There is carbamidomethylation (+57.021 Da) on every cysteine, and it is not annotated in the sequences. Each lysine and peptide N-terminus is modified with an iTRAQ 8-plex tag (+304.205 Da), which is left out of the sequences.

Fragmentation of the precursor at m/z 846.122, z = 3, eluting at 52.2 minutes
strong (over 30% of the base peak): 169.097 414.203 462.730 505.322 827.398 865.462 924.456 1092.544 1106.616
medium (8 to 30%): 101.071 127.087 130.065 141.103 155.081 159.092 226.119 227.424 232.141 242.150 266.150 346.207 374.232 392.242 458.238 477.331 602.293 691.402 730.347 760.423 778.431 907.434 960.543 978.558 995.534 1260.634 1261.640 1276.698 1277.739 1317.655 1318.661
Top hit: SLWSSLQLGPAPAPPGAGSPEGR
Estimated probability: 99%
PTMs: only the fixed ones; Explained intensity: 92%; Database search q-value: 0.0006; Protein match: ADP-dependent glucokinase (ADPGK, A0A452FNT7); Location: 34-56; Protein's organism: Capra hircus; Observed mass: 2535.344 Da
Marked peaks: 101.071: imm. Q, 127.087: internal GP-CO, 141.103: internal PA-CO, 155.081: internal GP, 159.092: imm. W, 169.097: internal PA, 226.119: internal GPA, 232.141: y2, 242.150: internal LQ, 266.150: internal PAP, 392.242: b1, 414.203: y9^2, 458.238: y4, 462.730: y10^2, 477.331: a2, 505.322: b2, 602.293: y6, 691.402: b3, 730.347: y8, 760.423: b4-H2O, 778.431: b4, 827.398: y9, 865.462: b5, 907.434: y10-NH3, 924.456: y10, 960.543: b6-H2O, 978.558: b6, 1092.544: y12, 1106.616: b7, 1260.634: y14, 1261.640: y14 M+1, 1276.698: b9, 1317.655: y15, 1318.661: y15 M+1

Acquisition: Species of origin: Capra hircus. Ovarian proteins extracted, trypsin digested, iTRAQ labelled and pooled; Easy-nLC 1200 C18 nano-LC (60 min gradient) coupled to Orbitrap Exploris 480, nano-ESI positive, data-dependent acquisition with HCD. The peptides result from digestion with trypsin.